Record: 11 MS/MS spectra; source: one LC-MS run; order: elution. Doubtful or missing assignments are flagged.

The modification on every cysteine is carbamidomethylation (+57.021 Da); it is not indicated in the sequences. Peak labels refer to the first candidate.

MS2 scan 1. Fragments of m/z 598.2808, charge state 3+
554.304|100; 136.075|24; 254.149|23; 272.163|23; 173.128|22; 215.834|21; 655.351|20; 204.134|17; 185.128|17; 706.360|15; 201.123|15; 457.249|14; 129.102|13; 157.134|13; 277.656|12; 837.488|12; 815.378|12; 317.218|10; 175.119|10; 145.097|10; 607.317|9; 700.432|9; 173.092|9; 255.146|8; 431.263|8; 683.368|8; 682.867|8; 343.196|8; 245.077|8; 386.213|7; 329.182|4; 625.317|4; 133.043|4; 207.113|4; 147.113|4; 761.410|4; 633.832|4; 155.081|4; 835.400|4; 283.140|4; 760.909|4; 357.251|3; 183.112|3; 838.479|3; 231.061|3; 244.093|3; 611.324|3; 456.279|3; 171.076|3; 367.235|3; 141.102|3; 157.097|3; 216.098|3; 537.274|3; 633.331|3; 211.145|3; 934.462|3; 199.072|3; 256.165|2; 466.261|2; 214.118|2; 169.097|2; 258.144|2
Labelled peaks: no ion series assigned
Best hit: no confident match

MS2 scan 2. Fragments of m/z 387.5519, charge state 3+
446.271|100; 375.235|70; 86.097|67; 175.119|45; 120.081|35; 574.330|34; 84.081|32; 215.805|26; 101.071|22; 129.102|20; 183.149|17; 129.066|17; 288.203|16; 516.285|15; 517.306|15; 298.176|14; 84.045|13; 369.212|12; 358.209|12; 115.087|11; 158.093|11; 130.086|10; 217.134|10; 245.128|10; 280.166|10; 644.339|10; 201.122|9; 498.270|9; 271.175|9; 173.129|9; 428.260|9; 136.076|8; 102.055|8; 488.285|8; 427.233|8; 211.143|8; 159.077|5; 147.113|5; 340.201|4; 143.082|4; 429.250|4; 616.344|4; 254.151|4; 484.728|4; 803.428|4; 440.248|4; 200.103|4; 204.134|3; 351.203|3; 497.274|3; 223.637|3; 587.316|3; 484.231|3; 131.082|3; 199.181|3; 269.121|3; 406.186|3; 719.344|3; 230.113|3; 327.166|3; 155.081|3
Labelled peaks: 175.12 (y1) | 84.08 (Imm-K-NH3) | 517.31 (y4) | 158.09 (y1-NH3) | 644.34 (b6) | 616.34 (a6) | 587.32 (y5-NH3)
Best hit: TTRPTSDKVR
ID confidence: unlikely
Not ruled out: none close

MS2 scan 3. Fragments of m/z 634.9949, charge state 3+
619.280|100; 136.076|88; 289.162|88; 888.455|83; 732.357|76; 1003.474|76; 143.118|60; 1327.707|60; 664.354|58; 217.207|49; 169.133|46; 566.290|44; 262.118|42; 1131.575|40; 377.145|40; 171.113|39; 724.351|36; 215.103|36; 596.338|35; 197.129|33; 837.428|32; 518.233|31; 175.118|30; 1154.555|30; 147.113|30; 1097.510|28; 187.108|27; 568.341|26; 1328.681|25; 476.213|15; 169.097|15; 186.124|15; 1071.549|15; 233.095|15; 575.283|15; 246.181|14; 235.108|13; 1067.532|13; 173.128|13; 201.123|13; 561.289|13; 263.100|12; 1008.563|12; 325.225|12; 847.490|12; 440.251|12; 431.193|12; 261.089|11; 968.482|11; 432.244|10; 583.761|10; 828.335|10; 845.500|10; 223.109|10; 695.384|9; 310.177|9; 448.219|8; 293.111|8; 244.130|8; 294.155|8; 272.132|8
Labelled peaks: no ion series assigned
Best hit: no confident match
Several fragments fit a peptide of similar m/z: VDFNVPVKDGVITNDNR, 3+, precursor 634.66. Ions: 175.12 (y1) | 215.10 (b2) | 289.16 (y2) | 476.21 (b4) | 518.23 (y4) | 575.28 (b5) | 619.28 (y5) | 888.46 (y8) | 1003.47 (y9) | 1071.55 (b10) | 1131.58 (y10)

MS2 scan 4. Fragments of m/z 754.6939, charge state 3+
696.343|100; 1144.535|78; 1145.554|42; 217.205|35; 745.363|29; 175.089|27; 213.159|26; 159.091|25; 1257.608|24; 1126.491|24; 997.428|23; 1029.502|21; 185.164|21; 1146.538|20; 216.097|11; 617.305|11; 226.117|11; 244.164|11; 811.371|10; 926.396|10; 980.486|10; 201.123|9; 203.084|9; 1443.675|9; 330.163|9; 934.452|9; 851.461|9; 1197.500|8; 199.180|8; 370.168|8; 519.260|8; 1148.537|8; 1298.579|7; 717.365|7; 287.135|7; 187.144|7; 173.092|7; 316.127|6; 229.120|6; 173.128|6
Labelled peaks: no ion series assigned
Best hit: no reliable match

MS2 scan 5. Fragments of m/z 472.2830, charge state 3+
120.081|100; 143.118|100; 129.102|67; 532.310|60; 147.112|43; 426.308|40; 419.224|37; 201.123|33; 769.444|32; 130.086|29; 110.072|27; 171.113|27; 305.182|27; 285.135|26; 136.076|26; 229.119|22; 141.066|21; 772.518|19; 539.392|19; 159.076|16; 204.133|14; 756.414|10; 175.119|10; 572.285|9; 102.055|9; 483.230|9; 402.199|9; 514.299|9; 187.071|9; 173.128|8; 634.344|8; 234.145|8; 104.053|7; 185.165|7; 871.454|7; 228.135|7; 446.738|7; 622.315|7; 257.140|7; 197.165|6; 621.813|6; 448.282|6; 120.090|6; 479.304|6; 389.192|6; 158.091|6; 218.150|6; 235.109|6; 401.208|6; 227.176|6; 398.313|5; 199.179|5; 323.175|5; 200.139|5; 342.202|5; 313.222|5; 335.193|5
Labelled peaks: no ion series assigned
Best hit: unknown
Several fragments fit a peptide of similar m/z: KAILIDDILNTGK, 3+, precursor 471.95. Ions: 147.11 (y1) | 200.14 (b2) | 204.13 (y2) | 305.18 (y3) | 313.22 (b3) | 419.22 (y4) | 426.31 (b4) | 532.31 (y5) | 539.39 (b5) | 769.44 (b7)

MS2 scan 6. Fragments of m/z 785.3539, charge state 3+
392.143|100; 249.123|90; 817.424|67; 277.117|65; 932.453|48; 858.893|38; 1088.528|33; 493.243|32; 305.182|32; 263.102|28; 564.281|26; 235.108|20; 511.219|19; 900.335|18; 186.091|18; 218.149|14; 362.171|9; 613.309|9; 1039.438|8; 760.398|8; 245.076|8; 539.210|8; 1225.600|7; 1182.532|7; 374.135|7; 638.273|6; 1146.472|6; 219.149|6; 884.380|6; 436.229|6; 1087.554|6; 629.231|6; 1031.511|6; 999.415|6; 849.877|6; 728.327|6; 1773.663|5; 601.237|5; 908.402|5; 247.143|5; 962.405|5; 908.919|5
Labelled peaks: no ion series assigned
Best hit: unidentified

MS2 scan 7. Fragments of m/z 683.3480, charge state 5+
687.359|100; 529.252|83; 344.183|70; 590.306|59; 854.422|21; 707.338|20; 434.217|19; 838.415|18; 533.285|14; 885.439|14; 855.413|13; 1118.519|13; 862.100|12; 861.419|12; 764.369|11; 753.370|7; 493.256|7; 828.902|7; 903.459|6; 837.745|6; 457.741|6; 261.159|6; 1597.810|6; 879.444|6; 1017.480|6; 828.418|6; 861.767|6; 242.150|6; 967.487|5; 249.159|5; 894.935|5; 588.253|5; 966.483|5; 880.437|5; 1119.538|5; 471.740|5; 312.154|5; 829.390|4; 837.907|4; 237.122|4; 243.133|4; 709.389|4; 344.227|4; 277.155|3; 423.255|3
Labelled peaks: no ion series assigned
Best hit: no peptide assigned

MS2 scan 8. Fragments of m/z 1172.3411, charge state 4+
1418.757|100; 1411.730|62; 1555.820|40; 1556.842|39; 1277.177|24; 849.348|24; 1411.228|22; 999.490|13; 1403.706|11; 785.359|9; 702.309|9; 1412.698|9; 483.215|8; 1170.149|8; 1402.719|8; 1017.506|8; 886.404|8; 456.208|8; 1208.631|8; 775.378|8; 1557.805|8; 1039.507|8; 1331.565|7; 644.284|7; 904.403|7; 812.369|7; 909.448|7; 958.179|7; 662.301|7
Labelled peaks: no ion series assigned
Best hit: not identified

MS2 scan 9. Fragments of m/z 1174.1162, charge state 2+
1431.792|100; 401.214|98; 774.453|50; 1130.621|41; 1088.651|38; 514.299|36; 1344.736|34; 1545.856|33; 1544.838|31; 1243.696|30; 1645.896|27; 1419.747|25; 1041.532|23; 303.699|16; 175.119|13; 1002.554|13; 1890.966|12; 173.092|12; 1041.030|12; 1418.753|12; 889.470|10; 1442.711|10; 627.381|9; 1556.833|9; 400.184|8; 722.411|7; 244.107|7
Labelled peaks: no ion series assigned
Best hit: unidentified

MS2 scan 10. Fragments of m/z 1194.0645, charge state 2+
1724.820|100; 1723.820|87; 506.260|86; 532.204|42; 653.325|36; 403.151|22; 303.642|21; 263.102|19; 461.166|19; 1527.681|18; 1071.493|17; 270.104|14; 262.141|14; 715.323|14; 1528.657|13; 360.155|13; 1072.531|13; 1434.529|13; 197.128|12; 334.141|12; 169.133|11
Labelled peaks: no ion series assigned
Best hit: no reliable match

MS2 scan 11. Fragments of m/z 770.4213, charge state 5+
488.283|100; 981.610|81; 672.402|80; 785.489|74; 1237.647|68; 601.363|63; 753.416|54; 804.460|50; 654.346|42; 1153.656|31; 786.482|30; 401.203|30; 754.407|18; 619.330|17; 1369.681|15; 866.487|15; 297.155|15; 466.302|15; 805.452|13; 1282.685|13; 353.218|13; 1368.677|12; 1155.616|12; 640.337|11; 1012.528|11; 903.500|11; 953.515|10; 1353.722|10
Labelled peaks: no ion series assigned
Best hit: unknown

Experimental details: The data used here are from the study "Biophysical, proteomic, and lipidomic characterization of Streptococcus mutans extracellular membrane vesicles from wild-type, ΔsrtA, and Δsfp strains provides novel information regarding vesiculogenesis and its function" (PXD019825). Sample: Streptococcus mutans serotype C. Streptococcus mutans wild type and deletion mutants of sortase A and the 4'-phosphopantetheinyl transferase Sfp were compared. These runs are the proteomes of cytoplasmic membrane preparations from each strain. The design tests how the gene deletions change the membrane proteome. Experimental condition: material: cytoplasmic membrane; medium: Terleckyj defined medium; genotype: srtA deletion. Proteins were subjected to digestion with trypsin. Spectrometer: Q Exactive HF.